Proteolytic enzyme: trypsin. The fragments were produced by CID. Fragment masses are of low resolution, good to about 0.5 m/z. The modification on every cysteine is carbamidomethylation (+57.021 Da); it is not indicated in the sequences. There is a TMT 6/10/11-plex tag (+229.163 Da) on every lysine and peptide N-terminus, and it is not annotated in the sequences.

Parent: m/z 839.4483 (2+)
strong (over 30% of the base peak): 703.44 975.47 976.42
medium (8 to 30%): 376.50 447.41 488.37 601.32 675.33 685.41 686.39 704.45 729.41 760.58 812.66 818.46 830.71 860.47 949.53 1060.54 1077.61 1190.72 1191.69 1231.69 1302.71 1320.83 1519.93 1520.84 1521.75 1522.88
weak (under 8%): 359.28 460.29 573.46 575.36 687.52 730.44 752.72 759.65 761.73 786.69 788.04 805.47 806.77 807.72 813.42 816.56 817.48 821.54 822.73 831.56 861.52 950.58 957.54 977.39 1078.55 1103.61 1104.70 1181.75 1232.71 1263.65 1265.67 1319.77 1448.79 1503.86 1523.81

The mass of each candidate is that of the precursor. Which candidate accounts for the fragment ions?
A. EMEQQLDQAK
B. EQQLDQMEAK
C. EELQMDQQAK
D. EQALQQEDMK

Option C: EELQMDQQAK.

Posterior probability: 99%
Fragment matches:
- y1, 376.50
- y2, 447.41
- a2, 460.29
- b2, 488.37
- a3, 573.46
- y3, 575.36
- b3, 601.32
- y4-H2O, 685.41
- y4-NH3, 686.39
- y4-NH3 isotope, 687.52
- y4, 703.44
- y4 isotope, 704.45
- b4, 729.41
- b4 isotope, 730.44
- y5, 818.46
- parent-H2O²⁺, 830.71
- b5, 860.47
- b5 isotope, 861.52
- y6, 949.53
- y6 isotope, 950.58
- b6-H2O, 957.54
- b6, 975.47
- b6 isotope, 976.42
- y7-NH3, 1060.54
- y7, 1077.61
- y7 isotope, 1078.55
- b7, 1103.61
- b7 isotope, 1104.70
- y8, 1190.72
- y8 isotope, 1191.69
- b8, 1231.69
- b8 isotope, 1232.71
- b9, 1302.71
- y9, 1319.77
- y9 isotope, 1320.83